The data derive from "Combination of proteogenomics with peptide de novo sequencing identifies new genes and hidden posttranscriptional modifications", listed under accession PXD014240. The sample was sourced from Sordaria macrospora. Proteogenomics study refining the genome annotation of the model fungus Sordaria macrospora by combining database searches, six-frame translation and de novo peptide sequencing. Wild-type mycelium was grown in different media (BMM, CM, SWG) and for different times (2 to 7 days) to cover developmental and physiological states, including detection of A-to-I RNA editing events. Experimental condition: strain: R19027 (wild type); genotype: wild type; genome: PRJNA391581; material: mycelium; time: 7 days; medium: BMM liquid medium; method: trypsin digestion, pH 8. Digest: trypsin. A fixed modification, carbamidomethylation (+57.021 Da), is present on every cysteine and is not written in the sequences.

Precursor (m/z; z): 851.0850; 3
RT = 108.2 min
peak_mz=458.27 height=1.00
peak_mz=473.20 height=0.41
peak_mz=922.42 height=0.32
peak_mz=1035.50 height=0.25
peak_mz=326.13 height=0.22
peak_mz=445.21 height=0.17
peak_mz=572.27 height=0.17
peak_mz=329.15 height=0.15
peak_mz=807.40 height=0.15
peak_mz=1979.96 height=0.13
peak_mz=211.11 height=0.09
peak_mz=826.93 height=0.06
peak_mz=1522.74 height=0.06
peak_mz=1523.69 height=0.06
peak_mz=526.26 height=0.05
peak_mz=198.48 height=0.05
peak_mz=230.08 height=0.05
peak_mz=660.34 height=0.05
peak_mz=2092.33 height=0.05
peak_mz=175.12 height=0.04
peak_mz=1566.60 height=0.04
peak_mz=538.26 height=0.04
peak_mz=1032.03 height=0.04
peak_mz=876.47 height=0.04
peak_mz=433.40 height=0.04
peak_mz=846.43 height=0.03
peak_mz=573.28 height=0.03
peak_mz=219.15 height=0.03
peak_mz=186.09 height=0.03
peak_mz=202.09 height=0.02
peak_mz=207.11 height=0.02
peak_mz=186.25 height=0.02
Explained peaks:
458.27 y4
660.34 y6 +SD
807.40 y7 +F
922.42 y8 +D
1035.50 y9 +L
1979.96 y17
211.11 b2 +LN[-17.0265]
326.13 b3 +D
473.20 b4 +F
572.27 b5 +V
445.21 a4
230.08 int ND
329.15 int VND
Suggested sequence: LN[-17.0265]DFVNDVIFNNKLDFSDPSVR
P(correct): 0.40
Next best: none of these 0.60